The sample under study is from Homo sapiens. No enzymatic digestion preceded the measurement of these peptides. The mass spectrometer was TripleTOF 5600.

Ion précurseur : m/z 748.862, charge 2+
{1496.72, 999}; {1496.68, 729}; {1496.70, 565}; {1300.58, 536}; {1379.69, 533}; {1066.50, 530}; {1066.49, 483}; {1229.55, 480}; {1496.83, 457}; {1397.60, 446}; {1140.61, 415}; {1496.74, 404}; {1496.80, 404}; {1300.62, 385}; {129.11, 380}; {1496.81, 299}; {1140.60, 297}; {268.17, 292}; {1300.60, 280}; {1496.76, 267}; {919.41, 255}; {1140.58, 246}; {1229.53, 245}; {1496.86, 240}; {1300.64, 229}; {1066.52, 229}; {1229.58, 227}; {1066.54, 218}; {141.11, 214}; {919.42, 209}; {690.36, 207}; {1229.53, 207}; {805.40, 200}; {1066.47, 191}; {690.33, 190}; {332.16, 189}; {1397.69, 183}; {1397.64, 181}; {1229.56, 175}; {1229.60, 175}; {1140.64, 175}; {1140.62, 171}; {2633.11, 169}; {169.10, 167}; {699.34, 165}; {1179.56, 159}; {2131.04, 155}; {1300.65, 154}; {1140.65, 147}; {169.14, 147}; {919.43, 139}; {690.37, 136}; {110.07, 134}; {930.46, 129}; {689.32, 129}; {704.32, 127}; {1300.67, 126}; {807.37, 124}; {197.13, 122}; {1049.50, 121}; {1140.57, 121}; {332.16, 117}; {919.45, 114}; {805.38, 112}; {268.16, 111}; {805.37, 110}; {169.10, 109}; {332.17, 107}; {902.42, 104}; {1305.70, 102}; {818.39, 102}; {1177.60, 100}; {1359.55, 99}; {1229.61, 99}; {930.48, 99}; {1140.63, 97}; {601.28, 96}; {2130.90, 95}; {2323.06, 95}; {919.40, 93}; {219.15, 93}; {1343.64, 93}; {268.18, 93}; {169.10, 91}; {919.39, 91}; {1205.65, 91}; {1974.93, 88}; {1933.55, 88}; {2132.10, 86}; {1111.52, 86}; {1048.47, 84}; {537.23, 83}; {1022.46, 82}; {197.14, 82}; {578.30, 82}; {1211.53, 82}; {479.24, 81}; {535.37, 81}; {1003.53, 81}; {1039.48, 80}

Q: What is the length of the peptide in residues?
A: Length: 13 residues.

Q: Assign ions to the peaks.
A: 690.36 = y6, 805.38 = y7 +D, 919.42 = y8 +N, 1066.49 = y9 +F, 1229.55 = y10 +Y, 1300.60 = y11 +A, 1397.64 = y12 +P, 197.13 = b2 +VP, 268.17 = b3 +A, 578.30 = b5 +YF, 807.37 = b7 +ND, 1022.46 = b9 +SQ, 689.32 = b12++ +RQA, 1048.47 = y9-H2O, 1211.53 = y10-H2O, 690.33 = y12-H2O++, 1496.72 = precursor

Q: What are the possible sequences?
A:
1) VPAYFNDSQRQAT 0.99

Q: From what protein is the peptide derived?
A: Heat shock-related 70 kDa protein 2 (HSPA2, P54652), residues 147 to 159 (not unique: other genes encoding it, 5).

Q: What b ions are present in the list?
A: b2, b3, b5, b7, b9 and b12.